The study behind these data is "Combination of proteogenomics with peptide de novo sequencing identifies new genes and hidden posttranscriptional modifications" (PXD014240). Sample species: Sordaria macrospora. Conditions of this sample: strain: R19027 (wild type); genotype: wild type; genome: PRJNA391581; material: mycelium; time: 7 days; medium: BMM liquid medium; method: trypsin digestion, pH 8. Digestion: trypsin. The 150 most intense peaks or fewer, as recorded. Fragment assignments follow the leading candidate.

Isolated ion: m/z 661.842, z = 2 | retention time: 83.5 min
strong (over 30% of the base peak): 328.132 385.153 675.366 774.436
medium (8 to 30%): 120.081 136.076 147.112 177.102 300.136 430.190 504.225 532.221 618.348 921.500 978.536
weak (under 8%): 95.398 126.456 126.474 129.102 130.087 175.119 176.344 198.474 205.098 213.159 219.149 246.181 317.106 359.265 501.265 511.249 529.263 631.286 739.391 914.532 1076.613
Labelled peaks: 147.11 is y1 | 246.18 is y2 | 359.27 is y3 | 618.35 is y6 | 675.37 is y7 | 774.44 is y8 | 921.50 is y9 | 129.10 is y1-18 | 130.09 is y1-17 | 177.10 is internal GF-28 | 205.10 is internal GF | 213.16 is internal LV | 317.11 is internal GGSD | 120.08 is F immonium
Peptide: C[Carbamidomethyl]AIGFVGGSDLVK
Confidence: almost certain, 99%
Not ruled out: none
PTMs: carbamidomethylation on C1
Chemical formula: C58H95N15O18S
Calculated monoisotopic mass: 1321.6700 Da
Intensity explained: 49%
Bonds covered: 7 of 12
Protein match: Phosphomannomutase (SMACR_00611, A0A8S8ZKK7)
Species: Sordaria macrospora
Measured neutral mass: 1321.669 Da